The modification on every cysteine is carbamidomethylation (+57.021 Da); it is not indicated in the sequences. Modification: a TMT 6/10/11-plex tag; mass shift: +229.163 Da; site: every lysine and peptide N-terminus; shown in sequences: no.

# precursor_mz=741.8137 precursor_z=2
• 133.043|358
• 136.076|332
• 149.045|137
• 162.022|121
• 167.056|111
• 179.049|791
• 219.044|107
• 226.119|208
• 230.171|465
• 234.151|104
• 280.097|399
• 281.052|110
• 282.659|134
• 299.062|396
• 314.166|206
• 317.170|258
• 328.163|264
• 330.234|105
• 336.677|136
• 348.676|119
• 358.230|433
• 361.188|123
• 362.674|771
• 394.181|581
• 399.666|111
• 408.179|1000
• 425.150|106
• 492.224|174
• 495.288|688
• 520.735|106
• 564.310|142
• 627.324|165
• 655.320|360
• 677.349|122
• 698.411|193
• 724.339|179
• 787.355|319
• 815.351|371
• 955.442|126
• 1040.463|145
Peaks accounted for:
imm. C(cam)	133.04
imm. Y	136.08
y_1	179.05
internal-PAG	226.12
intact tag	230.17
y_2	280.10
a_1	330.23
b_1	358.23
y_3-H2O	425.15
b_6^2	492.22
b_2	495.29
b_7^2	520.74
a_3	627.32
b_3	655.32
a_4	787.36
b_4	815.35
b_7	1040.46
Sequence: QHCCPAGYTC
Confidence: firm, 99%
Monoisotopic mass: 1481.6053 Da
Cleavages seen: 8 of 9
Protein match: Progranulin (Grn, P28798)
Location: 477-486
Taxon: Mus musculus
Observed mass: 1481.613 Da
Specificity: one end was not made by the enzyme
Residues the ladder does not order: P5-A6

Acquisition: The biological source of the sample is Mus musculus. Protein cleavage by trypsin. Note that the instrument was Orbitrap Fusion Lumos.